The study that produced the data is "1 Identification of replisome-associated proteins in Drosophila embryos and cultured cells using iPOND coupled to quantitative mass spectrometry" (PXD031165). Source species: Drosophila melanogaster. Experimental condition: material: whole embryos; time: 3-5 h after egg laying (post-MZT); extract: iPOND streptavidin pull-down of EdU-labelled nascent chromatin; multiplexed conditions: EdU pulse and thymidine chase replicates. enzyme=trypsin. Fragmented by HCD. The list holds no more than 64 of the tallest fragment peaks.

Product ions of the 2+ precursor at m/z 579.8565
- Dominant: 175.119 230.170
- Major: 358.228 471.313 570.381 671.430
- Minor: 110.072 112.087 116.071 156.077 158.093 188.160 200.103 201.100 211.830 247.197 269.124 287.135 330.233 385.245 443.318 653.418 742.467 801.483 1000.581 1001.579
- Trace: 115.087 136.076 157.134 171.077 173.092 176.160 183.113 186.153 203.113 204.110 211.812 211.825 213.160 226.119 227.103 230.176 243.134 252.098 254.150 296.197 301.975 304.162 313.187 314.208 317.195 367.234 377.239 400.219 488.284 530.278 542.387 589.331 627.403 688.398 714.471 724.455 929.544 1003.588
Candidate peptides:
#1 [TMT6plex]-QLVTAIER, probability 99%
Molecular formula: C48[13C]4H92N13[15N]O15; Theoretical neutral mass: 1157.6971 Da; Error: +1.2 ppm; Explained intensity: 62%; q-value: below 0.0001; Precursor neutral mass: 1157.698 Da
Ions assigned: 112.087: imm R-NH3, 158.093: y1-NH3, 173.092: internal-TA, 175.119: y1, 213.160: internal-LV, 230.170: cleaved tag, 243.134: internal-IE, 287.135: y2-NH3, 296.197: internal-LVT-H2O, 304.162: y2, 314.208: internal-LVT, 330.233: a1, 358.228: b1, 385.245: internal-LVTA, 400.219: y3-NH3, 443.318: a2, 471.313: b2, 488.284: y4, 542.387: a3, 570.381: b3, 589.331: y5, 653.418: b4-H2O, 671.430: b4, 688.398: y6, 714.471: a5, 724.455: b5-H2O, 742.467: b5, 801.483: y7